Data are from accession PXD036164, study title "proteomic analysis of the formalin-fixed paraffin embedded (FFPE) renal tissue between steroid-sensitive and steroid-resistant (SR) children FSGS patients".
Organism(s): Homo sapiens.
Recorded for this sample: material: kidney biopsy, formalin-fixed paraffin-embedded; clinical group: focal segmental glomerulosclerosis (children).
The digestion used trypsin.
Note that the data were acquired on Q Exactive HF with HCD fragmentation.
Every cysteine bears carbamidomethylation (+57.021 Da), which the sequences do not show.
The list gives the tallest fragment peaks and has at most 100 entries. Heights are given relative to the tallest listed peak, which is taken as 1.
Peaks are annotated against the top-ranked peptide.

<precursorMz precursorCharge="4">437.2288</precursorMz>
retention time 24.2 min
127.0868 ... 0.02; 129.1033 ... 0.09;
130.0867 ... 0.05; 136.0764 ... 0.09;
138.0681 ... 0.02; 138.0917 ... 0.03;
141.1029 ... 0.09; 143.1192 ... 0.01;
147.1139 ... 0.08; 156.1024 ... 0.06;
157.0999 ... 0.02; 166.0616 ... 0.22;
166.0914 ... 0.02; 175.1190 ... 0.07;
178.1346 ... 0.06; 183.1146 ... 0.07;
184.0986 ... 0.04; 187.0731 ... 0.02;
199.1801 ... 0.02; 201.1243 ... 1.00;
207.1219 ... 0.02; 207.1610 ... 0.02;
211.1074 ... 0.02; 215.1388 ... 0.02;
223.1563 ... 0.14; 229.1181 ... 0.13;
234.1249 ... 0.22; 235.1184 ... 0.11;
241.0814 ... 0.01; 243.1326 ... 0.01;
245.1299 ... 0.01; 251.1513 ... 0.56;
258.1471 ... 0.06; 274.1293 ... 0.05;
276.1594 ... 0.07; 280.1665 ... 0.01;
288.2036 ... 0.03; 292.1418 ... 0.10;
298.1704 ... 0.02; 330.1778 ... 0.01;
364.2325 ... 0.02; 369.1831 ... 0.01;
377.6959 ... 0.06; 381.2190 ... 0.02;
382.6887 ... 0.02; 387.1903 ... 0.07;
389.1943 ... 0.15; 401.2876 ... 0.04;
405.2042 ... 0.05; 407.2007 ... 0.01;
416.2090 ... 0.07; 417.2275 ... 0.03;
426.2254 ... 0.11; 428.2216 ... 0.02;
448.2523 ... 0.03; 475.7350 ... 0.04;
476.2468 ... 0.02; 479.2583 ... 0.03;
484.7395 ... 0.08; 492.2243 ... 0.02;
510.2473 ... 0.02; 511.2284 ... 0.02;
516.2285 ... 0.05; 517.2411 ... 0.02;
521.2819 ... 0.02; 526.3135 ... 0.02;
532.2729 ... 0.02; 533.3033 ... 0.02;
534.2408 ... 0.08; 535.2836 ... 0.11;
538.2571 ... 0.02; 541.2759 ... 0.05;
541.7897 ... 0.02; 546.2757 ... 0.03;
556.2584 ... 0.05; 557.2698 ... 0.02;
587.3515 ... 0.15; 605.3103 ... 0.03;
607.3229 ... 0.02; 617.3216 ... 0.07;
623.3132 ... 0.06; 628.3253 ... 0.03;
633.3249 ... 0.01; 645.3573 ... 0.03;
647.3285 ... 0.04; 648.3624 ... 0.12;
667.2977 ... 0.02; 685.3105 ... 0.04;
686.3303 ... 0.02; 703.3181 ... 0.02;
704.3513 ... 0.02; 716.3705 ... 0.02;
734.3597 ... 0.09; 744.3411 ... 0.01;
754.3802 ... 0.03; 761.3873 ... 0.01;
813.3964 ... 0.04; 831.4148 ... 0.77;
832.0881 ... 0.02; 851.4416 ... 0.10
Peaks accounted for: y1 +R at 175.1190, y5 at 617.3216, y6 +H at 754.3802, y6++ at 377.6959, y7 +P at 851.4416, y7++ at 426.2254, b2 +HP at 235.1184, b3 +G at 292.1418, b4 +P at 389.1943, b6 +PF at 633.3249, y6-NH3++ at 369.1831, b3-H2O at 274.1293, a2 at 207.1219, imm Y at 136.0764
Best match: HPGPPFYVPHAEIER [90%]
PTMs: none | Chemical formula: C82H116N22O21 | Calculated mass: 1744.8685 Da | Mass error: +10.0 ppm | Matched intensity: 14% | Neutral mass: 1744.886 Da
Likely co-fragmented peptide: DLLHPSLEEEK/3 at m/z 437.23, with y1 at 147.1139, b2 at 229.1181, b4 at 479.2583, y4 at 534.2408, y5 at 647.3285, y6 at 734.3597, y7 at 831.4148